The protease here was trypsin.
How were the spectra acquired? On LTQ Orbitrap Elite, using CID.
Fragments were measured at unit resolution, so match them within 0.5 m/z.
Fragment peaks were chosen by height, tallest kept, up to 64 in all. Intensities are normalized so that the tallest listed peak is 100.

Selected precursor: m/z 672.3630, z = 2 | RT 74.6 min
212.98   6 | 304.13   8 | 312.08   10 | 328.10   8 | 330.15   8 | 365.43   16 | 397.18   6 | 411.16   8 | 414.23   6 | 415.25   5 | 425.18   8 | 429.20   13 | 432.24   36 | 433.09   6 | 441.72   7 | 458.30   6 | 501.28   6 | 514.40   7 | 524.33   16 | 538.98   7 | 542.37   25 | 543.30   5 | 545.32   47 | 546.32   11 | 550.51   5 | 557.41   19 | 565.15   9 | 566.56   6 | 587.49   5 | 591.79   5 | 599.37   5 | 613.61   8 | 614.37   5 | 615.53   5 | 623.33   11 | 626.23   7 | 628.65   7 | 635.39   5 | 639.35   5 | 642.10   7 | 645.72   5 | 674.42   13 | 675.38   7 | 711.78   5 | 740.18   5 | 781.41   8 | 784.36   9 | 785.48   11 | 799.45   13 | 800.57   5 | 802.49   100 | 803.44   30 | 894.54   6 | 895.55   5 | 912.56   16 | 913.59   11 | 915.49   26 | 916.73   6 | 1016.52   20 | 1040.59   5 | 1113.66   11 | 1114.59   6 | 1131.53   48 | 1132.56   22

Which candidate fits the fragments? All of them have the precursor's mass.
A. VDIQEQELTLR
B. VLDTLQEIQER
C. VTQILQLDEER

Answer: B
The number of matched b and y ions is 3 for A, 17 for B and 3 for C.

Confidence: 99%
Annotation: y2 304.13, y3 432.24, y4 545.32, y5 674.42, y6 802.49, y7 915.49, y7²⁺ 458.30, y8 1016.52, y9 1131.53, b3 328.10, b4 429.20, b5 542.37, b7 799.45, b8 912.56, b9 1040.59, y3-H2O 414.23, y6-H2O 784.36, y6-NH3 785.48, y9-H2O 1113.66, y9-H2O²⁺ 557.41, b4-H2O 411.16, b5-H2O 524.33, b7-H2O 781.41, b8-H2O 894.54, a5 514.40, y3 isotope 433.09, b5 isotope 543.30, y4 isotope 546.32, y5 isotope 675.38, b7 isotope 800.57, y6 isotope 803.44, b8 isotope 913.59, y9 isotope 1132.56